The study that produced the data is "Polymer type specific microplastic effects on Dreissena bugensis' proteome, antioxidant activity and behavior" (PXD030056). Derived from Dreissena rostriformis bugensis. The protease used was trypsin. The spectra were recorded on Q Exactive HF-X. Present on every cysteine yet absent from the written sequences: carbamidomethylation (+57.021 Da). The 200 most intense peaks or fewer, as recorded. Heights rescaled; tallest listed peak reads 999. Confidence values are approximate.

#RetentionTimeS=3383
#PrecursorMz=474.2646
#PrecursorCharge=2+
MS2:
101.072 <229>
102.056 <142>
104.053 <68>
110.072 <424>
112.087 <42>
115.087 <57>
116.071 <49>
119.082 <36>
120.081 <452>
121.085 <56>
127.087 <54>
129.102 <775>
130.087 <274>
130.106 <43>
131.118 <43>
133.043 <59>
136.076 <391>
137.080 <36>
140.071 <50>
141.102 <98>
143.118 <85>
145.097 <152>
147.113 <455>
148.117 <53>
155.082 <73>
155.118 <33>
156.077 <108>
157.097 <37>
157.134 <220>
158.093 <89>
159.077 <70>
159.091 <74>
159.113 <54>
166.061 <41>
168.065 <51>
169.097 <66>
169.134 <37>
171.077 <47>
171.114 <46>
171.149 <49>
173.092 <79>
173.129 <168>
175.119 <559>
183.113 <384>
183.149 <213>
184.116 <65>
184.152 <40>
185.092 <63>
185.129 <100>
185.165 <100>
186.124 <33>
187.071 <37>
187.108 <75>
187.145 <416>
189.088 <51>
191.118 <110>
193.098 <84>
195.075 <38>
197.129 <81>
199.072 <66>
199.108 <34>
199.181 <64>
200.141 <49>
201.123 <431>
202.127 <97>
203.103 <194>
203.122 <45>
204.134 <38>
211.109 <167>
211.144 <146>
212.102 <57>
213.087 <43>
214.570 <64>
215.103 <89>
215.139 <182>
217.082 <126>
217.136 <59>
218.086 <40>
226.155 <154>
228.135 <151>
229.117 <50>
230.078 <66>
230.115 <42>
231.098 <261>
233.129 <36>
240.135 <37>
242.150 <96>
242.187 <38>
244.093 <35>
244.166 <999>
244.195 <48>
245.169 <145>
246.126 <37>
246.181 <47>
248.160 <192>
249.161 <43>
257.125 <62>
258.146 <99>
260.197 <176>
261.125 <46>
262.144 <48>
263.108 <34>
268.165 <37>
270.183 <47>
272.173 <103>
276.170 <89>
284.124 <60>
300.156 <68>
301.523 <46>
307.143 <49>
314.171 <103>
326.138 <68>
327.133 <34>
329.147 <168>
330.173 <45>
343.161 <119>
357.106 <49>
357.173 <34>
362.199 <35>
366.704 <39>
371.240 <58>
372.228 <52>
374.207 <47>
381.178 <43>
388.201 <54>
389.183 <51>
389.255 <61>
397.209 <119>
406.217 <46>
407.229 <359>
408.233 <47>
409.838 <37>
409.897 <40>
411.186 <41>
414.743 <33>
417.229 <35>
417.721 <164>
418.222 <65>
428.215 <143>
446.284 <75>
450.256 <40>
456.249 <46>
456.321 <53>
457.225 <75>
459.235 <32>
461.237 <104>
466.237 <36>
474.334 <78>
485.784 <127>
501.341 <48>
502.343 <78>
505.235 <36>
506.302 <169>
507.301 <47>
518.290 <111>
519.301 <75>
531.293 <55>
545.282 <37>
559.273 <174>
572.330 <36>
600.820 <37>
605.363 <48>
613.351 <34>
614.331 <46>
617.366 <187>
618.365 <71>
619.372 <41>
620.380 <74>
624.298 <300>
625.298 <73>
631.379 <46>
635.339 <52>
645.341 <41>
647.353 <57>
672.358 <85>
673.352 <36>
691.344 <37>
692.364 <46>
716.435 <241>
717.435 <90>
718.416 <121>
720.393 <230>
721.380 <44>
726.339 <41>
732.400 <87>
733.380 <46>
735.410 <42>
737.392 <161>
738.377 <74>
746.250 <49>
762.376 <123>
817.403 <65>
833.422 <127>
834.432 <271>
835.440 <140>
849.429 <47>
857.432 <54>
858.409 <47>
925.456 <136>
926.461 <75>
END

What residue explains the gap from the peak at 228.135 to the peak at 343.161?
The distance between the peaks is 115.026, which fits the residue mass of aspartate (D), 115.027.

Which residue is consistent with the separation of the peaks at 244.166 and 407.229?
Observed difference: 163.063. Matching residue: tyrosine (Y). Residue mass: 163.063.

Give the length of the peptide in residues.
Its length is 8 residues.

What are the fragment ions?
147.113 (y1), 244.166 (y2), 407.229 (y3), 506.302 (y4), 605.363 (y5), 720.393 (y6), 834.432 (y7), 417.721 (y7²⁺), 228.135 (b2), 343.161 (b3), 129.102 (y1-H2O), 130.087 (y1-NH3), 226.155 (y2-H2O), 817.403 (y7-NH3), 211.109 (b2-NH3), 326.138 (b3-NH3), 200.141 (a2), 314.171 (int(DVV)), 329.147 (int(NDV)), 428.215 (int(NDVV)), 136.076 (immonium Y), 130.106 (y1-H2O isotope), 137.080 (immonium Y isotope), 148.117 (y1 isotope), 245.169 (y2 isotope), 408.233 (y3 isotope), 418.222 (y7²⁺ isotope), 507.301 (y4 isotope), 835.440 (y7 isotope)

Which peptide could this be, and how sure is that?
* LNDVVYPK	high

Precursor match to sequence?
By calculation the m/z is 474.2635, which means an error of +2.4 ppm.